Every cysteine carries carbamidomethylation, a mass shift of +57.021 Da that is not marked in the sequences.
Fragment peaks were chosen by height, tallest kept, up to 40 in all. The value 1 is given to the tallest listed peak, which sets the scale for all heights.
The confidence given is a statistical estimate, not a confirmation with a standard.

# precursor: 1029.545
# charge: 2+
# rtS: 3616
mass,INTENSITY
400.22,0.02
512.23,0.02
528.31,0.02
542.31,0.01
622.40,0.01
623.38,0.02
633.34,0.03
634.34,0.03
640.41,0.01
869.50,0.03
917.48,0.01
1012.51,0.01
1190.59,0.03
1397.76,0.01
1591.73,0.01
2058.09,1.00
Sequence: LLISNVVEQDGKEPQFNK
Probability correct: 60%
Next best: anything else, 40%
Neutral mass: 2057.075 Da
Assignments: y5 (633.34); y10 (1190.59); b6 (640.41); b6-H2O (622.40); b6-NH3 (623.38); prec (2058.09)

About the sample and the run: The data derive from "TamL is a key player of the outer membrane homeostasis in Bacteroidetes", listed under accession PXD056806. The sample was prepared from Flavobacterium johnsoniae. Sample details: medium: CYE medium. Proteolysis was carried out with trypsin. The instrument used was timsTOF Pro.